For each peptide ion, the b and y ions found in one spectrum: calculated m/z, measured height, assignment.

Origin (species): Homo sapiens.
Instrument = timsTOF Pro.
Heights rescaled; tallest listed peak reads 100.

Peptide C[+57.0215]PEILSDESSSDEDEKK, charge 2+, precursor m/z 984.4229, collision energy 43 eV
(258.091,55) [b(2)]
(275.208,36) [y(2)]
(387.133,40) [b(3)]
(404.250,13) [y(3)]
(500.217,100) [b(4)]
(519.277,32) [y(4)]
(613.301,28) [b(5)]
(648.320,42) [y(5)]
(700.333,39) [b(6)]
(763.347,17) [y(6)]
(815.360,30) [b(7)]
(850.379,46) [y(7)]
(937.411,27) [y(8)]
(944.403,27) [b(8)]
(1024.443,30) [y(9)]
(1118.467,17) [b(10)]
(1153.485,28) [y(10)]
(1320.526,37) [b(12)]
(1355.544,25) [y(12)]
(1449.569,40) [b(13)]
(1468.629,15) [y(13)]

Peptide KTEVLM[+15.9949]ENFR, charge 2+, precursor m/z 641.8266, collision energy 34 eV
(322.187,52) [y(2)]
(359.193,28) [b(3)]
(436.230,11) [y(3)]
(458.261,60) [b(4)]
(565.273,23) [y(4)]
(571.345,100) [b(5)]
(712.308,43) [y(5)]
(825.392,95) [y(6)]
(924.461,69) [y(7)]
(961.466,40) [b(8)]
(1053.503,43) [y(8)]
(1154.551,57) [y(9)]

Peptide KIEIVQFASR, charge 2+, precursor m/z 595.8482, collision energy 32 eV
(242.186,62) [b(2)]
(333.188,70) [y(3)]
(371.229,56) [b(3)]
(480.257,22) [y(4)]
(484.313,33) [b(4)]
(583.381,48) [b(5)]
(608.315,81) [y(5)]
(707.383,50) [y(6)]
(711.440,40) [b(6)]
(820.468,65) [y(7)]
(949.510,100) [y(8)]
(1062.594,29) [y(9)]

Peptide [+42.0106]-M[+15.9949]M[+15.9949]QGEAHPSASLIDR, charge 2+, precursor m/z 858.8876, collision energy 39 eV
(290.146,38) [y(2)]
(337.089,38) [b(2)]
(403.230,62) [y(3)]
(522.169,50) [b(4)]
(603.346,100) [y(5)]
(651.211,50) [b(5)]
(674.383,50) [y(6)]
(722.248,45) [b(6)]
(761.415,50) [y(7)]
(858.468,84) [y(8)]
(859.307,77) [b(7)]
(995.527,26) [y(9)]
(1066.564,63) [y(10)]
(1114.429,28) [b(10)]
(1201.461,13) [b(11)]
(1252.628,50) [y(12)]
(1314.545,10) [b(12)]
(1542.656,54) [b(14)]

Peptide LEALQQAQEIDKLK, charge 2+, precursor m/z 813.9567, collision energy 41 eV
(243.134,80) [b(2)]
(314.171,50) [b(3)]
(388.292,67) [y(3)]
(503.319,83) [y(4)]
(616.403,32) [y(5)]
(683.372,100) [b(6)]
(944.541,33) [y(8)]
(1200.658,39) [y(10)]